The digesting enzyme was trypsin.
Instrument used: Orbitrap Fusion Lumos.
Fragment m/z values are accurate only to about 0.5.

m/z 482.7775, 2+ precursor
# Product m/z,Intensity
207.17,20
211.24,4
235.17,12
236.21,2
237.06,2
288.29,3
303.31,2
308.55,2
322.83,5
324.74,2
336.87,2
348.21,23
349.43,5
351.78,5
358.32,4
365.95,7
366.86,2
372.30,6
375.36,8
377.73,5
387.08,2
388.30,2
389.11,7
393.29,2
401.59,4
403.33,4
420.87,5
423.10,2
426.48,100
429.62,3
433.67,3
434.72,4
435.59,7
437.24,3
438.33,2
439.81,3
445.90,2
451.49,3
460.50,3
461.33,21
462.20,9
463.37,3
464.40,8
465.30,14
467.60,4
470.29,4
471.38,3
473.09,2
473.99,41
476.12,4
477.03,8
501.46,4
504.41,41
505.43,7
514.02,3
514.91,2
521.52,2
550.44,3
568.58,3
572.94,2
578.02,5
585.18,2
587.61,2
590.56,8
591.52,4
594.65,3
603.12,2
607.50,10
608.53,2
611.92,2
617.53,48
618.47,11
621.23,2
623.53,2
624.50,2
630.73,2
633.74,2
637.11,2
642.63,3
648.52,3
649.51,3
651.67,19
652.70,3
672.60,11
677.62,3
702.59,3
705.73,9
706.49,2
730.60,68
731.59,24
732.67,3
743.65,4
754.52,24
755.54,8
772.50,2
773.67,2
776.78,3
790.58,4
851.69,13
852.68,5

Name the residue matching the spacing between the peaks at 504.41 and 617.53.
The peaks are 113.12 apart, matching leucine or isoleucine (L/I) with residue mass 113.08.

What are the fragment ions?
a2 207.17; b2 235.17; y2 288.29; b3 348.21; y3 375.36; b4 461.33; b4 M+1 462.20; parent-H2O++ 473.99; y4 504.41; y4 M+1 505.43; b5 590.56; y5 617.53; y5 M+1 618.47; y6 730.60; y6 M+1 731.59; b7-H2O 772.50; b7 790.58

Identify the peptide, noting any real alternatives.
SFLLESLR
How sure: 99%
Could also be: n/a

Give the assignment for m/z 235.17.
m/z 235.17 is identified as b2, representing the first 2 residues (SF), charge 1+.

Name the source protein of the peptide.
26S proteasome non-ATPase regulatory subunit 1 homolog (SELMODRAFT_167705, D8R3L8), residues 458 to 465 (shared; other genes: 1).

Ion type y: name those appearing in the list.
y2, y3, y4, y5 and y6.